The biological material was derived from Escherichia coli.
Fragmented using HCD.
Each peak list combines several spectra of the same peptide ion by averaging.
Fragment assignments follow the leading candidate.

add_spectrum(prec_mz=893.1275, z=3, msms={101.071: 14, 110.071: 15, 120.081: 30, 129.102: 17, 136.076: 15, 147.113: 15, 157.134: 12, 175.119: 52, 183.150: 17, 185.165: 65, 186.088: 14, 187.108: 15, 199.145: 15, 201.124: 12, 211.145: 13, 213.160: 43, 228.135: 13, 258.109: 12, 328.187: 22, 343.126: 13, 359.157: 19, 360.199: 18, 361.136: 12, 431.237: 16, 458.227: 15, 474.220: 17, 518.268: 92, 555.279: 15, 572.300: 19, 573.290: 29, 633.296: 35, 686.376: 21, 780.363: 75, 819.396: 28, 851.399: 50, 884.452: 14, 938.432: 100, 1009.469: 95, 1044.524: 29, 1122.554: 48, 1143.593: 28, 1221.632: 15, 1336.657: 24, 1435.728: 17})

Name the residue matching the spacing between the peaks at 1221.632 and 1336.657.
The step is 115.025; aspartate (D) has residue mass 115.027 and matches it.

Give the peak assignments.
y1 +R (175.119), y3 +GQ (360.199), y4 +A (431.237), y5 +S (518.268), y6 +D (633.296), y7 +F (780.363), y8 +A (851.399), y9 +S (938.432), y10 +A (1009.469), y11 +L (1122.554), y12 +V (1221.632), y13 +D (1336.657), y14 +V (1435.728), b2 +IV (213.160), b3 +D (328.187), b6 +SSA (573.290), b7 +L (686.376), b10 +TEQ (1044.524), b11 +V (1143.593), b6-H2O (555.279), a2 (185.165), internal GQ (186.088), internal VV (199.145), internal QV (228.135), internal EQ (258.109), internal TEQ (359.157), internal DSSA (361.136), internal TEQV (458.227), imm Q (101.071), imm F (120.081)

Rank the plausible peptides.
IVDSSALTEQVVVDVLASAFDSAGQR (almost certain, 99%)

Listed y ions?
y1, y3, y4, y5, y6, y7, y8, y9, y10, y11, y12, y13 and y14.

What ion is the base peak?
For m/z 938.432, the assignment is y9: the last 9 residues (SAFDSAGQR), charge 1+.

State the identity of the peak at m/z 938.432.
The peak at m/z 938.432 is assigned to y9, which represents the last 9 residues (SAFDSAGQR), charge 1+.

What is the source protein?
Bifunctional protein PutA (putA, P09546), residues 891 to 916.